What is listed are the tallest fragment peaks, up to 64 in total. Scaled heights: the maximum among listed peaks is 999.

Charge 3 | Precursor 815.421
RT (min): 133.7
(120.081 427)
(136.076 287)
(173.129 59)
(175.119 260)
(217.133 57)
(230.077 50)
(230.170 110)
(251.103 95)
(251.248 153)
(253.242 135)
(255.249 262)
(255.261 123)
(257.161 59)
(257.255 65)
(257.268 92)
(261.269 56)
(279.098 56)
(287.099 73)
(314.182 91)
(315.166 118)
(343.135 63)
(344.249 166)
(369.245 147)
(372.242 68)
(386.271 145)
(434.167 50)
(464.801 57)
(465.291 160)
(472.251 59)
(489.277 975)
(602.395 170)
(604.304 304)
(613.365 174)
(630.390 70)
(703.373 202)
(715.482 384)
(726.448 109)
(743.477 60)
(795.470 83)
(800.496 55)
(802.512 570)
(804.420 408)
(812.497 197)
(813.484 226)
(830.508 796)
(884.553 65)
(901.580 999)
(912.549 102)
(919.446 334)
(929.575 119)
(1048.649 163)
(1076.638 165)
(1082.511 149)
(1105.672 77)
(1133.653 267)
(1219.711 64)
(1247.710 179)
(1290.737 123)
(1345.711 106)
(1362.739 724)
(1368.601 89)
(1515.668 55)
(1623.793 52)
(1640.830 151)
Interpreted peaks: 120.08 is immonium F; 136.08 is immonium Y; 175.12 is y1; 230.08 is ND internal; 230.17 is cleaved tag; 251.10 is DY-CO internal; 257.16 is y2-NH3; 279.10 is DY internal; 287.10 is GND internal; 314.18 is y3-NH3; 315.17 is GTGV internal; 372.24 is b4^2; 386.27 is b1; 434.17 is FGND internal; 465.29 is b6^2; 472.25 is y5-NH3; 489.28 is y5; 602.40 is a3; 604.30 is y6; 613.37 is b3-NH3; 630.39 is b3; 703.37 is y7; 715.48 is a4; 726.45 is b4-NH3; 743.48 is b4; 802.51 is a5; 804.42 is y8; 812.50 is b5-H2O; 813.48 is b5-NH3; 830.51 is b5; 901.58 is a6; 912.55 is b6-NH3; 919.45 is y9; 929.58 is b6; 1048.65 is a7; 1076.64 is b7; 1082.51 is y10; 1219.71 is a9; 1247.71 is b9; 1345.71 is b10-NH3; 1362.74 is b10; 1368.60 is y13; 1515.67 is y14; 1623.79 is b12-NH3; 1640.83 is b12
Candidates, best first:
1. [+229.1629]-RPFLSVFGNDYDTVDGTGVR | 0.99
Molecular formula: C106[13C]4H167N28[15N]O34 | Calculated monoisotopic mass: 2443.2335 Da | Intensity explained: 83% | Bonds covered: 14 of 19 | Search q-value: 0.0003 | Source protein: UDP-glucose 4-epimerase (A0A3Q2FNY4) | Position in protein: 220-239 | Precursor neutral mass: 2443.241 Da

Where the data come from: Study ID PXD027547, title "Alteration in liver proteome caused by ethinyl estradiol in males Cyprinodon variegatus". The sample derives from Cyprinodon variegatus. Sample conditions: run type: fraction series; material: liver; sex: male; TMT mix: 5 ethinyl estradiol 100 ng/L pools and 5 solvent control (DMSO) pools; time: 7 days exposure. enzyme=trypsin. Run on LTQ Orbitrap Elite.